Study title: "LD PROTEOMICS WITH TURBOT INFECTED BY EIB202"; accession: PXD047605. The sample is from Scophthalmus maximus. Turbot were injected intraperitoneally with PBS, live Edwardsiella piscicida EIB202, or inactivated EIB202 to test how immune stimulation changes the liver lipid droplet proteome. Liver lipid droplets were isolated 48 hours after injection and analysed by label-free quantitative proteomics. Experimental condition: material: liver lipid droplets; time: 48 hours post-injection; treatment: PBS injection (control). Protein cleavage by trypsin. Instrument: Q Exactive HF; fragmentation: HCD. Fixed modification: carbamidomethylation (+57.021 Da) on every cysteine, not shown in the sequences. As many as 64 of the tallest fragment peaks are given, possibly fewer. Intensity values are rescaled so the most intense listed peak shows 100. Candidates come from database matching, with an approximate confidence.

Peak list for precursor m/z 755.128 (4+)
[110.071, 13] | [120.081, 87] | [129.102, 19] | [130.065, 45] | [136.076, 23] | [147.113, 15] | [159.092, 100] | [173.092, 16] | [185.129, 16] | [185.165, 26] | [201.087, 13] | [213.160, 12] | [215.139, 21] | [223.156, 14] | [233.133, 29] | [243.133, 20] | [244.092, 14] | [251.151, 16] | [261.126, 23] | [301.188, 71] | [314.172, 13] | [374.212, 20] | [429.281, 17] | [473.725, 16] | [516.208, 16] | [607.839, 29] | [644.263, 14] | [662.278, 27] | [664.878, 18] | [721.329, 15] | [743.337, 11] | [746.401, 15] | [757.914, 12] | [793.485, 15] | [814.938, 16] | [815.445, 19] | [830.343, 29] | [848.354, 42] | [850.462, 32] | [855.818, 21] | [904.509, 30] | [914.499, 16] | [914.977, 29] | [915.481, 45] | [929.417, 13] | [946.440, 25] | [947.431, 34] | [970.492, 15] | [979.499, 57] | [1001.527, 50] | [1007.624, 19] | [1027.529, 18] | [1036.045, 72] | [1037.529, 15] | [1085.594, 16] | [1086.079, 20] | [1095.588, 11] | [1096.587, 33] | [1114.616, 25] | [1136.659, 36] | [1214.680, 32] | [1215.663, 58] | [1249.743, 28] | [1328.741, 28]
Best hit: EAAFDQWVIEEANWLTLSEDIQKPGK
ID confidence: near certain
Mods: none | Calculated monoisotopic mass: 3016.4818 Da | Share of listed intensity explained: 67% | Measured neutral mass: 3016.483 Da | Stretches of unproven order: E1-A2, A3-Q6, E19-Q22, P24-G25
Assignments: 147.113 = y1 +K | 301.188 = y3 +PG | 429.281 = y4 +K | 914.499 = y8 | 1001.527 = y9 +S | 1114.616 = y10 +L | 1215.663 = y11 +T | 1328.741 = y12 +L | 664.878 = y12^2 | 757.914 = y13^2 +W | 814.938 = y14^2 +N | 850.462 = y15^2 +A | 914.977 = y16^2 +E | 979.499 = y17^2 +E | 1036.045 = y18^2 +I | 201.087 = b2 +EA | 662.278 = b6 | 848.354 = b7 +W | 947.431 = b8 +V | 129.102 = y1-H2O | 1096.587 = y10-H2O | 970.492 = y17-H2O^2 | 1027.529 = y18-NH3^2 | 516.208 = b5-H2O | 644.263 = b6-H2O | 830.343 = b7-H2O | 929.417 = b8-H2O | 173.092 = a2 | 185.165 = VI-CO internal | 213.160 = VI internal | 215.139 = LT internal | 243.133 = IE internal | 244.092 = DQ internal | 120.081 = imm(F) | 159.092 = imm(W) | 815.445 = y14^2 iso1 | 915.481 = y16^2 iso1